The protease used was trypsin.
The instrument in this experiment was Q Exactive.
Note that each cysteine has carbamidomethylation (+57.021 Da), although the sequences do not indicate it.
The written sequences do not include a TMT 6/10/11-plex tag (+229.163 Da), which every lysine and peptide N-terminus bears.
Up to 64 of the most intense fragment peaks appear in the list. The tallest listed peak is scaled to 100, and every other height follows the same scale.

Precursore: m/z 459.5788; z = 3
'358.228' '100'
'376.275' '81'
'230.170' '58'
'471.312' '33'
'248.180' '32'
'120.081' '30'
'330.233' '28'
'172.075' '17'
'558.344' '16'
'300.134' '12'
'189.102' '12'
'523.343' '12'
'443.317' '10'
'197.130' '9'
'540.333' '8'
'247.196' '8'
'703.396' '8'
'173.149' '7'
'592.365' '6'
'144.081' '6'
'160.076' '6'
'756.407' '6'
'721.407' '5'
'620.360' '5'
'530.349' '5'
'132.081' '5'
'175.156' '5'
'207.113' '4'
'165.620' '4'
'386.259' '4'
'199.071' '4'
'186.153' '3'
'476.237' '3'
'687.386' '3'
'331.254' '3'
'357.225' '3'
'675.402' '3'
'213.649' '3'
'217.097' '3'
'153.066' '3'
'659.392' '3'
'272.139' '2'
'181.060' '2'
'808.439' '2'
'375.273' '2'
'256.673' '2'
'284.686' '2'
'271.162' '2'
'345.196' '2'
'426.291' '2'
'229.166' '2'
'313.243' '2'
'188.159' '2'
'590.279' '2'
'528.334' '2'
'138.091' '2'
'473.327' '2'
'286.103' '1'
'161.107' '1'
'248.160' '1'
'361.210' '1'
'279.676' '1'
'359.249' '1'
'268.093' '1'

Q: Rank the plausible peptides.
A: QLSES[Phospho]FK (99%)

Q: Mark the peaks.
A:
m/z 120.081: immonium F
m/z 230.170: intact tag
m/z 330.233: a1
m/z 358.228: b1
m/z 359.249: y1-NH3
m/z 361.210: y4-H3PO4²⁺
m/z 376.275: y1
m/z 443.317: a2
m/z 471.312: b2
m/z 523.343: y2
m/z 530.349: a3
m/z 540.333: b3-H2O
m/z 558.344: b3
m/z 592.365: y3-H3PO4
m/z 659.392: a4
m/z 687.386: b4
m/z 721.407: y4-H3PO4
m/z 756.407: b5-H3PO4
m/z 808.439: y5-H3PO4

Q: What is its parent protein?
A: FACT complex subunit SSRP1 (SSRP1, Q08945), residues 655 to 661.

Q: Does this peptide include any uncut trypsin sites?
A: Missed cleavages: none.

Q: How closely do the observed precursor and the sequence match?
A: m/z calculated: 459.5791. Resulting error: -0.6 ppm.